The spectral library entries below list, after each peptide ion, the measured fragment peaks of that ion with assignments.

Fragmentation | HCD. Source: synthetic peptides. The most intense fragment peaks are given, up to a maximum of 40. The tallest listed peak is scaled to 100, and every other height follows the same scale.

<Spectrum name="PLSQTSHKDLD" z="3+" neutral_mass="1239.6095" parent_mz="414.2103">
<x>515.744 572.287 183.149 408.206 134.045 497.751 360.533 815.389 627.310 211.144 714.339 506.739 563.281 490.251 449.226 216.098 554.291 505.767 491.769 463.715 435.227 472.229 201.123 314.159 540.297 897.444 489.235 488.744 784.363 440.224 129.103 110.071 426.233 463.222 392.681 527.286 247.128 682.350 298.176 386.213</x>
<rel_int>100 81 65 31 31 30 24 22 22 20 17 17 17 16 16 16 15 13 11 11 10 9 9 9 9 8 8 8 8 7 7 7 7 7 7 6 6 6 6 6</rel_int>
<label>"y(9)++" "y(10)++" "a(2)" "" "y(1)" "b(9)++" "" "y(7)" "y(5)" "b(2)" "y(6)" "y(9)-H2O++" "y(10)-H2O++" "y(4)" "" "SQ internal" "b(10)++" "" "" "y(8)-NH3++" "" "y(8)++" "LS internal" "y(5)++" "" "" "b(9)-NH3++" "b(9)-H2O++" "" "" "" "imm(H)" "b(4)" "y(8)-H2O++" "" "b(5)" "y(2)" "" "b(3)" ""</label>
</Spectrum>
Confidence in the match: 99%

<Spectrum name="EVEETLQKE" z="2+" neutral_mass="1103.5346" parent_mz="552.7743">
<x>876.431 276.155 201.123 618.346 747.388 183.113 211.108 517.300 404.214 229.118 340.150 570.241 259.092 665.315 387.187 129.102 148.060 858.420 469.193 729.379 241.082 543.280 534.765 342.129 429.714 386.204 240.134 544.275 601.317 683.324 438.719 257.161 730.371 455.214 312.154 420.709 600.337 360.139 358.161 840.415</x>
<rel_int>100 76 75 72 53 53 48 37 36 35 33 30 29 23 22 22 19 18 17 17 15 15 14 14 13 11 11 11 10 10 10 9 9 8 8 7 7 7 7 6</rel_int>
<label>"y(7)" "y(2)" "a(2)" "y(5)" "y(6)" "" "b(2)-H2O" "y(4)" "y(3)" "b(2)" "b(3)-H2O" "b(5)-H2O" "EE internal" "" "y(3)-NH3" "" "y(1)" "y(7)-H2O" "b(4)-H2O" "y(6)-H2O" "EE-H2O internal" "" "" "EET-H2O internal" "y(7)-H2O++" "y(3)-H2O" "" "" "y(5)-NH3" "b(6)-H2O" "y(7)++" "QK internal" "" "" "" "" "y(5)-H2O" "EET internal" "b(3)" ""</label>
</Spectrum>
Confidence in the match: 99%

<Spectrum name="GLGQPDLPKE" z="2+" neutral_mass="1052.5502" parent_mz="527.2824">
<x>698.372 143.118 883.453 373.208 171.113 356.193 245.161 186.087 349.689 681.358 226.155 509.764 486.292 228.134 328.198 338.182 433.715 866.425 404.713 551.321 276.156 518.279 169.061 601.320 809.406 129.103 680.363 299.172 339.163 148.061 663.349 826.427 511.250 664.338 533.235 243.109 442.229 321.157 326.170 311.173</x>
<rel_int>100 34 32 30 27 17 17 13 10 7 7 7 6 6 4 4 3 3 3 3 3 3 2 2 2 2 2 2 2 2 1 1 1 1 1 1 1 1 1 1</rel_int>
<label>"y(6)" "a(2)" "y(8)" "y(3)" "b(2)" "b(4)" "" "GQ internal" "y(6)++" "b(7)" "PK internal" "" "y(4)" "b(3)" "a(4)" "b(4)-H2O" "y(8)-NH3++" "y(8)-NH3" "y(7)-H2O++" "PDLPK internal" "y(2)" "precursor-H2O++" "" "y(5)" "y(7)-NH3" "" "y(6)-H2O" "LGQ internal" "b(4)-NH3" "y(1)" "b(7)-H2O" "y(7)" "" "" "" "" "y(8)++" "" "PDL internal" ""</label>
</Spectrum>
Confidence in the match: 99%

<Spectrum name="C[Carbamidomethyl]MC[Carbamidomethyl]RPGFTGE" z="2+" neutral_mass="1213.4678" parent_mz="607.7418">
<x>923.403 216.080 909.353 264.084 205.082 129.102 148.061 133.043 881.355 441.182 120.081 409.736 598.731 1010.410 306.130 1054.447 505.702 292.078 762.285 763.381 159.077 292.132 455.179 203.103 1067.421 589.260 302.150 884.422 883.430 332.143 599.224 110.071 982.407 591.184 155.081 130.049 590.271 187.070 905.410 957.471</x>
<rel_int>100 75 46 41 41 33 30 26 26 21 21 20 18 18 17 17 17 16 16 16 15 15 14 14 14 13 13 13 13 13 12 12 12 11 11 11 10 10 10 9</rel_int>
<label>"y(8)" "" "b(7)" "a(2)" "y(2)" "" "y(1)" "a(1)" "a(7)" "" "imm(F)" "" "precursor-H2O++" "b(8)" "y(3)" "y(9)" "b(8)++" "b(2)" "b(6)" "y(7)" "TG internal" "" "b(7)++" "" "b(9)" "y(6)-H2O" "PGF internal" "" "" "" "precursor-NH3++" "" "a(8)" "b(4)-NH3" "PG internal" "y(1)-H2O" "" "y(2)-H2O" "" ""</label>
</Spectrum>
Confidence in the match: 99%